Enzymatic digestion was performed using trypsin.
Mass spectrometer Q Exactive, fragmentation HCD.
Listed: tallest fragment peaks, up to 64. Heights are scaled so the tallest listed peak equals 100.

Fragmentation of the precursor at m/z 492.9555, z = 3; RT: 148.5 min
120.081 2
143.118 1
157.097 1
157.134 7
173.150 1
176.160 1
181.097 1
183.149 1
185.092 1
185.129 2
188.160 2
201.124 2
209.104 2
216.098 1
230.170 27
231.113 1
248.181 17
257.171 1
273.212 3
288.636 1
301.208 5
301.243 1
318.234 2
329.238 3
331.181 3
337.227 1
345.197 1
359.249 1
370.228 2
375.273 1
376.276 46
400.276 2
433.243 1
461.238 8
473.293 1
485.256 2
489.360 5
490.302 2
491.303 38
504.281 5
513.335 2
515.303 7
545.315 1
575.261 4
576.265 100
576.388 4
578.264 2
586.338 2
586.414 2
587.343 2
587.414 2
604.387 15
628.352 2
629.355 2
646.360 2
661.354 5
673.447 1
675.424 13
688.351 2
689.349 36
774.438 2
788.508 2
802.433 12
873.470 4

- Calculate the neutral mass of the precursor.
  1475.845 Da, calculated as (m/z − 1.00728) × 3.

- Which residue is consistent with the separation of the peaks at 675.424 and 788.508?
  The spacing comes out at 113.084. That corresponds to leucine or isoleucine (L/I), residue mass 113.084.

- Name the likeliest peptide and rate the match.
  [+229.1629]-AC[+57.0215]DILAIDK[+229.1629] (confidence 99%)

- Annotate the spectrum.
  376.28: y(1), 491.30: y(2), 604.39: y(3), 675.42: y(4), 788.51: y(5), 301.21: b(1), 461.24: b(2), 576.27: b(3), 689.35: b(4), 802.43: b(5), 873.47: b(6), 359.25: y(1)-NH3, 473.29: y(2)-H2O, 273.21: a(1), 433.24: a(2), 661.35: a(4), 774.44: a(5), 157.13: internal-LA-CO, 185.13: internal-LA, 230.17: cleaved tag

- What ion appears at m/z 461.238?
  Peak at m/z 461.238, assigned b(2): the first 2 residues (AC), charge 1+.

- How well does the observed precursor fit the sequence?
  m/z (calc) = 492.9547; error = +1.6 ppm.

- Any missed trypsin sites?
  Count: 0.

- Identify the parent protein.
  DNA fragmentation factor subunit alpha (DFFA, O00273), residues 46 to 54.